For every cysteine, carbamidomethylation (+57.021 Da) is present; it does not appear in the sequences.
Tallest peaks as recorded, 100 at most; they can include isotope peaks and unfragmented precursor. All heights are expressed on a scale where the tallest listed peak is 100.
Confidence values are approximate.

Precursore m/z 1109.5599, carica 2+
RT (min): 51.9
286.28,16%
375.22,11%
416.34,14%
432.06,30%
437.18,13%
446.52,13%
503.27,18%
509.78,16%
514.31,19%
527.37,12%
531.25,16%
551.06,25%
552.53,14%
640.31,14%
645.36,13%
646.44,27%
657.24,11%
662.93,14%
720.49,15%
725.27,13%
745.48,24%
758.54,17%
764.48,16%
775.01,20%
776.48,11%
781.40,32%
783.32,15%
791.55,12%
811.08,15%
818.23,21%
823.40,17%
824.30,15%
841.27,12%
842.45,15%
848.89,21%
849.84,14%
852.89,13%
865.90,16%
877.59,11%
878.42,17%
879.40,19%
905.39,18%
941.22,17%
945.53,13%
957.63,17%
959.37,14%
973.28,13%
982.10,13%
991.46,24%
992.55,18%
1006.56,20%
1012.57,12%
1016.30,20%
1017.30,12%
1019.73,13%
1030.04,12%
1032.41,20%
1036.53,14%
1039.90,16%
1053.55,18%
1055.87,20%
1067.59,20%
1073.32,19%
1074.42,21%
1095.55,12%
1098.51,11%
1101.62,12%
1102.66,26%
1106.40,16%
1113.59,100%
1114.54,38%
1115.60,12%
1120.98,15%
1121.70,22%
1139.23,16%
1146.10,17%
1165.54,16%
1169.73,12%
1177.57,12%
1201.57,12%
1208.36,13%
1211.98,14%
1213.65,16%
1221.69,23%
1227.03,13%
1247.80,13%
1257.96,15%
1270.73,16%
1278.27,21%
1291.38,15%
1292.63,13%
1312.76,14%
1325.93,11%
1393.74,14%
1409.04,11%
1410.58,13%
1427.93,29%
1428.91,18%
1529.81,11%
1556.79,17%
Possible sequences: {"NLM[+15.9949]GVMEGGSIPALSGLEDALK": 0.99}
Formula: C94H160N24O33S2
Share of listed intensity explained: 21%
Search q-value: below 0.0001
Observed mass: 2217.105 Da
Order not shown by the fragments: N1-M3, S10-I11, P12-A13, L14-S15, G16-K22
Identified fragments: b3 = 375.22 | b4 = 432.06 | a5 = 503.27 | b5-NH3 = 514.31 | b5 = 531.25 | b6-NH3 = 645.36 | y7 = 745.48 | b9 = 905.39 | y9 = 945.53 | y11 = 1113.59 | y11 iso1 = 1114.54 | y15 = 1427.93 | y15 iso1 = 1428.91 | y16 = 1556.79

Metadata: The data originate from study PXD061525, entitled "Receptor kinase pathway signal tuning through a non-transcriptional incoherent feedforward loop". The sample analysed here came from Arabidopsis thaliana. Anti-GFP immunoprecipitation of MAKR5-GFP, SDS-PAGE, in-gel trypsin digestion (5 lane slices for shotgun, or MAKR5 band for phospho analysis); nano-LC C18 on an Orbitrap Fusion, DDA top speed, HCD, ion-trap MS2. Recorded for this sample: treatment: CLE45 peptide; material: roots; dose: 20 nM; time: 3 h treatment; extract: anti-GFP immunoprecipitate, gel lane 15-250 kDa. Protein cleavage by trypsin. Analysis was carried out on Orbitrap Fusion. Fragment tolerance: 0.5 m/z.